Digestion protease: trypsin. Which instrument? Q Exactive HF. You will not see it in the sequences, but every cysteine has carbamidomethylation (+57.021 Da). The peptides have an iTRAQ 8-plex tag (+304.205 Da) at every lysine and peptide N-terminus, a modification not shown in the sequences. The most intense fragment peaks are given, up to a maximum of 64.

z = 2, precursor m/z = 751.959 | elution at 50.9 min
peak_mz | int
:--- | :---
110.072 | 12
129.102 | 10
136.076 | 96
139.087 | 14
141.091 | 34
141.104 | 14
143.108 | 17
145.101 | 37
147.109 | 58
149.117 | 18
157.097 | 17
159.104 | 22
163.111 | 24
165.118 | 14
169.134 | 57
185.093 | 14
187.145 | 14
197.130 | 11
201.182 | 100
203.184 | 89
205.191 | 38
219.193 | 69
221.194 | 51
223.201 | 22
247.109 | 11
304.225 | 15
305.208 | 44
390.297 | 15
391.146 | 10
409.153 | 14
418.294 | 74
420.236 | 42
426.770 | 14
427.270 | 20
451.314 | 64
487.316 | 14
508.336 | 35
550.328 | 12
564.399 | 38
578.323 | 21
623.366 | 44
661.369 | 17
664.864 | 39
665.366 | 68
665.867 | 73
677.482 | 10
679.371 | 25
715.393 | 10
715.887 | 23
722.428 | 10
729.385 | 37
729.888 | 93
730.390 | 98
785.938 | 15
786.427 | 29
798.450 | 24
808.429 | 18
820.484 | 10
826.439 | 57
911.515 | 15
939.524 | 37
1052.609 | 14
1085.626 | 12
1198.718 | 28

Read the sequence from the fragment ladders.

Precursor record: m/z 751.959 | charge 2+ | neutral mass 1501.903 Da.

From a start of water plus a proton (19.018), the y ions read from the C-terminal end:
y1 451.314: +432.296 = K(+304.21)
y2 564.399: +113.085 = L/I
y3 677.482: +113.083 = L/I
y ion 1085.626: +408.144 = an unresolved gap
The whole peptide (MH+) lies 417.28 above the last y ion, matching L/I with the terminal +304.21

b-ion series, N-terminus onward, starting at 1.007 (a proton):
b1 418.294: +417.287 = L/I with the terminal +304.21
b2 578.323: +160.029 = C(+57.02)
b3 679.371: +101.048 = T
b4 826.439: +147.068 = F
b5 939.524: +113.085 = L/I
b6 1052.609: +113.085 = L/I
Interval from the last b ion to the full peptide (MH+ less H2O): 432.29 = K(+304.21)

This spectrum was matched to LCTFILK, which has a computed mass of 1501.915 Da. Telling L from I takes more than these masses.

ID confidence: secure
What each peak is: 305.208 tag ion, 390.297 a1, 418.294 b1, 451.314 y1, 550.328 a2, 564.399 y2, 578.323 b2, 677.482 y3, 679.371 b3, 808.429 b4-H2O, 826.439 b4, 939.524 b5, 1052.609 b6, 1085.626 y6